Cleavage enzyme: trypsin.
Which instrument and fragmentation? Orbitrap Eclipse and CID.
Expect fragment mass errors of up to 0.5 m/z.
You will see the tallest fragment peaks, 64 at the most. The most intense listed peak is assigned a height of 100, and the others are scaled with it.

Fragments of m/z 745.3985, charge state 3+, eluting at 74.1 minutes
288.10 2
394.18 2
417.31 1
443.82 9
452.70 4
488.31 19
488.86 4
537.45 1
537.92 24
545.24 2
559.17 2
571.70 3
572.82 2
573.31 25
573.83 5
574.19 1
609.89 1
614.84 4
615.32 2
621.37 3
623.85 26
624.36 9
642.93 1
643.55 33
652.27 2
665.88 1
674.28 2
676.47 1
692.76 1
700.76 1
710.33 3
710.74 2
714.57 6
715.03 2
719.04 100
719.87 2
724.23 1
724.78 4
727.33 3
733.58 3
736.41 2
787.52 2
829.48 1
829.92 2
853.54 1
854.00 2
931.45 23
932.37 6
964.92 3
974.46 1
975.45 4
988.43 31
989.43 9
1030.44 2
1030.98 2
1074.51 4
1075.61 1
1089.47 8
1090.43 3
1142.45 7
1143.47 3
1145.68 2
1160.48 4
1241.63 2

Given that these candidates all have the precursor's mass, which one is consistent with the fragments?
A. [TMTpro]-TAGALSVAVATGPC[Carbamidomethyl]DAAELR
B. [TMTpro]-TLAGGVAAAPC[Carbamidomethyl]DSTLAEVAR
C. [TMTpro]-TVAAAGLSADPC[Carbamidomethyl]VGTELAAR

A; [TMTpro]-TAGALSVAVATGPC[Carbamidomethyl]DAAELR. In terms of matched b and y ions, the counts are 15 for A, 2 for B and 6 for C.

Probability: 0.99
Peak annotations:
ion	m/z
b12-H2O++	643.55
y9	988.43
b11++	623.85
b10++	573.31
b9++	537.92
y8	931.45
y4	488.31
y9 M+1	989.43
y10	1089.47
y11-H2O	1142.45
y8 M+1	932.37
y11	1160.48
b11-H2O++	614.84
b9	1074.51
b8	975.45
y10 M+1	1090.43
y11-H2O++	571.70
y11-H2O M+1	1143.47
y12-H2O++	621.37
b18-H2O++	964.92
b19++	1030.44
b6-H2O	787.52
y10++	545.24
y12-H2O	1241.63
b10	1145.68
b9 M+1	1075.61